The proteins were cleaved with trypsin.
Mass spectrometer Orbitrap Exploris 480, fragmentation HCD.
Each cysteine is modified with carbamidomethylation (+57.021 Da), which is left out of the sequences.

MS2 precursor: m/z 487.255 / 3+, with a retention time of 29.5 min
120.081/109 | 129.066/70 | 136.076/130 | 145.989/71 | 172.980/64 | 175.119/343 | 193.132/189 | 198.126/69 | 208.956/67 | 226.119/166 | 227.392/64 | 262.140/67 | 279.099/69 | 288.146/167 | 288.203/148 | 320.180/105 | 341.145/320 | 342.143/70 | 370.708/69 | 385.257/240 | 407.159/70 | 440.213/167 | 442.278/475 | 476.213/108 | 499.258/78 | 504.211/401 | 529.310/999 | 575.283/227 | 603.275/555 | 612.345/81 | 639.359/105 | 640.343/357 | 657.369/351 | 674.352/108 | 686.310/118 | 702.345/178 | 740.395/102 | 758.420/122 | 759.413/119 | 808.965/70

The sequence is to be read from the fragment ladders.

Precursor: m/z 487.255; charge: 3+; neutral mass: 1458.743 Da.

The y-ion series, read from the C-terminus, with a start of 19.018 (water plus a proton):
y1 175.119: +156.101 = R
y2 288.203: +113.084 = L/I
y3 385.257: +97.054 = P
y4 442.278: +57.021 = G
y5 529.310: +87.032 = S
y6 657.369: +128.059 = Q
y7 758.420: +101.051 = T
From the final y ion to the whole peptide (MH+): 701.33 = residues left unassigned

Reading from the N-terminal end, the b series starts at a proton (1.007):
b? 440.213: +439.206 = residues left unassigned
b? 603.275: +163.062 = Y
b? 702.345: +99.070 = V

Combined: <gap 439.206>YVTQSGPLR. These steps give only the mass of each gap. I and L are not distinguished.

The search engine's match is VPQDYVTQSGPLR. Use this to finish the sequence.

439.206 Da is VPQD, whose residues add up to 439.207.
The peptide's calculated mass is 1458.747 Da.

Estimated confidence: 99%
Explained peaks: 529.310 = y5 | 603.275 = b5 | 442.278 = y4 | 504.211 = internal PQDY | 640.343 = y6-NH3 | 657.369 = y6 | 175.119 = y1 | 341.145 = internal PQD | 385.257 = y3 | 575.283 = a5 | 193.132 = y3²⁺ | 702.345 = b6 | 440.213 = b4 | 226.119 = internal PQ | 288.203 = y2 | 136.076 = immonium Y | 758.420 = y7 | 674.352 = a6 | 320.180 = y6-H2O²⁺ | 639.359 = y6-H2O | 407.159 = internal QDY | 279.099 = internal DY | 370.708 = y7-H2O²⁺